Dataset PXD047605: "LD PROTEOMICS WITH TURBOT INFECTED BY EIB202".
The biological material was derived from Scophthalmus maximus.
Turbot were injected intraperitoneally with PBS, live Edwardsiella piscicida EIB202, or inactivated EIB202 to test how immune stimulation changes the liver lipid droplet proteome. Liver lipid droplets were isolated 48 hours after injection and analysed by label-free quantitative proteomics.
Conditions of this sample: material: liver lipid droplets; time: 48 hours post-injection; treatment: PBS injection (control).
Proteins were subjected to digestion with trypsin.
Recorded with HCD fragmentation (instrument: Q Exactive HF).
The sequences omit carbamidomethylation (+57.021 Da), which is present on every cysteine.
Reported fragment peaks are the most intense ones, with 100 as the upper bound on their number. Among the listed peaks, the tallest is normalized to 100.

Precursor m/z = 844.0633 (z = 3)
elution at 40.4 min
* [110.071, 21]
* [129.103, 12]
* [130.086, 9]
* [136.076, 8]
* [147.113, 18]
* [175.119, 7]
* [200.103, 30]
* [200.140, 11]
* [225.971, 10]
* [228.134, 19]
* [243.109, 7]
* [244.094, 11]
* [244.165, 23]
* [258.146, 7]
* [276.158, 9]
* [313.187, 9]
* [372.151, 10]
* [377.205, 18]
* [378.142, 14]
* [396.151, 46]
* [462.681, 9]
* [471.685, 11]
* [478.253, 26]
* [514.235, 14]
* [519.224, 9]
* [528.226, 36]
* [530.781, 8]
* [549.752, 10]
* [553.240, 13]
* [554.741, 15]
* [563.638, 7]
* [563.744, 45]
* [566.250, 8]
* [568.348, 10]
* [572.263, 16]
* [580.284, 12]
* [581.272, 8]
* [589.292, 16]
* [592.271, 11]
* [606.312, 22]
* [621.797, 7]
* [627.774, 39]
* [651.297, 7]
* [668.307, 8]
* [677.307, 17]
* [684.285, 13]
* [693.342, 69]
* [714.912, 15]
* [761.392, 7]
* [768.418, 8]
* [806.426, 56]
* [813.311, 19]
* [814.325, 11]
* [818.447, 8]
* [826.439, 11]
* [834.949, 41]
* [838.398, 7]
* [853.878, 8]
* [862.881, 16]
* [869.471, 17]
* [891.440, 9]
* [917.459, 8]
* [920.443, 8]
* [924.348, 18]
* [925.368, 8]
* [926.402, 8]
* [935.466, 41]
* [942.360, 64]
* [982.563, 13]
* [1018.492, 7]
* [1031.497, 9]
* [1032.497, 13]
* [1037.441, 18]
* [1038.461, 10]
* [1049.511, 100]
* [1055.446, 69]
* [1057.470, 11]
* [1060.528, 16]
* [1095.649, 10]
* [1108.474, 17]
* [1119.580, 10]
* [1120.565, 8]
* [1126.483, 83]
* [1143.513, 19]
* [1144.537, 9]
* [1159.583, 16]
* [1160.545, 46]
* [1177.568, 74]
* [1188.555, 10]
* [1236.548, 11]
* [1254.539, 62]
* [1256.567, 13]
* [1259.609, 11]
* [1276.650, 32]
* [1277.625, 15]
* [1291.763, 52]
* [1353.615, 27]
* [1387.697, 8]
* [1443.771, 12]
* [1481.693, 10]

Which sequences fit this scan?
ESQAHMEELAQVQNELSQTTEK
Chance of being right: 99%

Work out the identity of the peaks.
147.113 y1 +K, 276.158 y2 +E, 377.205 y3 +T, 478.253 y4 +T, 606.312 y5 +Q, 693.342 y6 +S, 806.426 y7 +L, 935.466 y8 +E, 1049.511 y9 +N, 1177.568 y10 +Q, 589.292 y10 2+, 1276.650 y11 +V, 553.240 b5, 684.285 b6 +M, 813.311 b7 +E, 942.360 b8 +E, 471.685 b8 2+, 1055.446 b9 +L, 528.226 b9 2+, 1126.483 b10 +A, 563.744 b10 2+, 1254.539 b11 +Q, 627.774 b11 2+, 1353.615 b12 +V, 677.307 b12 2+, 1481.693 b13 +Q, 862.881 b15 2+ +NE, 129.103 y1-H2O, 130.086 y1-NH3, 258.146 y2-H2O, 917.459 y8-H2O, 1031.497 y9-H2O, 1032.497 y9-NH3, 1160.545 y10-NH3, 580.284 y10-H2O 2+, 1259.609 y11-NH3, 924.348 b8-H2O, 462.681 b8-H2O 2+, 1037.441 b9-H2O, 519.224 b9-H2O 2+, 1108.474 b10-H2O, 554.741 b10-H2O 2+, 1236.548 b11-H2O, 668.307 b12-H2O 2+, 853.878 b15-H2O 2+, 838.398 p-NH3 3+, 200.103 internal QA, 200.140 internal QV-CO, 228.134 internal QV, 243.109 internal QN, 244.094 internal NE, 313.187 internal LAQ, 372.151 internal QNE, 110.071 immonium H

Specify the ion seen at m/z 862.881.
Assignment for m/z 862.881: b15 2+, i.e. the first 15 residues (ESQAHMEELAQVQNE), charge 2+.

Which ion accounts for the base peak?
m/z 1049.511 is identified as y9, representing the last 9 residues (NELSQTTEK), charge 1+.

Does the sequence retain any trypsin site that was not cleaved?
The peptide contains none.

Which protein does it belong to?
Ribosome binding protein 1a (rrbp1a, A0A8D3ABA3), residues 987 to 1008.